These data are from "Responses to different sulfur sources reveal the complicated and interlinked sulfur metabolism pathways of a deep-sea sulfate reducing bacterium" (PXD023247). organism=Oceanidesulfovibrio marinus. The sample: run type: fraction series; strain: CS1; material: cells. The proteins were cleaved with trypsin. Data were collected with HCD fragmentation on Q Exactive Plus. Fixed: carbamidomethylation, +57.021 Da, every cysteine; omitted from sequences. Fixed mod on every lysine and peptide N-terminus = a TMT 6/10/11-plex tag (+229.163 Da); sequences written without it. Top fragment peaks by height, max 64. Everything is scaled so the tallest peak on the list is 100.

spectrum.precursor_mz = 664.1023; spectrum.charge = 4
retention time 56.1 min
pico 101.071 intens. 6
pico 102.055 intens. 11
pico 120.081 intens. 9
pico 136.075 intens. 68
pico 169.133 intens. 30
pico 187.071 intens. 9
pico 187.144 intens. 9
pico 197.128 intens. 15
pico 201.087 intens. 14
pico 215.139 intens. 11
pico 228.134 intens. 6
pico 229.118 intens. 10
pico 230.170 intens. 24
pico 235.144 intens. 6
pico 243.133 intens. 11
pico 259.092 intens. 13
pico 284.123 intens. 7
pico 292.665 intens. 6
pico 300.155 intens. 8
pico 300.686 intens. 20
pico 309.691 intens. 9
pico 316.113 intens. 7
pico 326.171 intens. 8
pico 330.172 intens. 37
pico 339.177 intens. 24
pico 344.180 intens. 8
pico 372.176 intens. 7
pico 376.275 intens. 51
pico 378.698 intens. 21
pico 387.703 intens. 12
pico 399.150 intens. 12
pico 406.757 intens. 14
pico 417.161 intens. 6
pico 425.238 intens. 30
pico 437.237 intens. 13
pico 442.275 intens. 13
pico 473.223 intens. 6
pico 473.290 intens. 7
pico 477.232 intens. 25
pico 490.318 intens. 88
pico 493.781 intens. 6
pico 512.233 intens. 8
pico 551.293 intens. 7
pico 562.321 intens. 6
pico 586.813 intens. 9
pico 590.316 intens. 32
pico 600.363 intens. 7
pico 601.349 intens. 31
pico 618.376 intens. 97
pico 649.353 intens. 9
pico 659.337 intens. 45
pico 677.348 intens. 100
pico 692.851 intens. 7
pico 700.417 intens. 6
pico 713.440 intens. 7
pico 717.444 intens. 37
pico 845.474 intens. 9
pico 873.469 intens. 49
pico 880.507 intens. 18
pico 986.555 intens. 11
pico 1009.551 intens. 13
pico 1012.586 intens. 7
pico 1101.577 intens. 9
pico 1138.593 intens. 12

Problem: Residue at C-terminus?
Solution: K = lysine.

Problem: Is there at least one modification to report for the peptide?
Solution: Nope.

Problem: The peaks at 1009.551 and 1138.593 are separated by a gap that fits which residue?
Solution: The step is 129.042; glutamate (E) has residue mass 129.043 and matches it.

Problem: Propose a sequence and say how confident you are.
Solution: SCLSPVLDAETLEEYVQNK, 99%

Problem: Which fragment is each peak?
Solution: 101.071 [imm(Q)], 102.055 [imm(E)], 136.075 [imm(Y)], 169.133 [int(PV-CO)], 187.071 [int(DA)], 187.144 [int(TL-CO)], 197.128 [int(PV)], 201.087 [int(AE)], 215.139 [int(TL)], 228.134 [int(VQ)], 229.118 [int(LD)], 230.170 [intact tag], 243.133 [int(LE)], 259.092 [int(EE)], 300.155 [int(LDA)], 309.691 [y3²⁺], 316.113 [int(DAE)], 326.171 [int(ETL-H2O)], 344.180 [int(ETL)], 372.176 [int(LEE)], 376.275 [y1], 417.161 [int(DAET)], 425.238 [int(PVLD)], 473.223 [int(ETLE)], 473.290 [y2-NH3], 477.232 [b2], 490.318 [y2], 562.321 [a3], 590.316 [b3], 600.363 [y3-H2O], 601.349 [y3-NH3], 618.376 [y3], 649.353 [a4], 659.337 [b4-H2O], 677.348 [b4], 700.417 [y4-NH3], 717.444 [y4], 845.474 [a6], 873.469 [b6], 880.507 [y5], 986.555 [b7], 1009.551 [y6], 1101.577 [b8], 1138.593 [y7]

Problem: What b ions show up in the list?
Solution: b2, b3, b4, b6, b7 and b8.

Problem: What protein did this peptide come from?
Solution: Hydrogenase iron-sulfur subunit (E8L03_09640, A0ABX6NEY9), residues 12 to 30; it is shared, with other genes numbering 1.

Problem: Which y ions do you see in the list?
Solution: y1, y2, y3, y4, y5, y6 and y7.

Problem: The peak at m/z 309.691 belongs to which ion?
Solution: The signal at m/z 309.691 is annotated y3²⁺: the last 3 residues (QNK), charge 2+.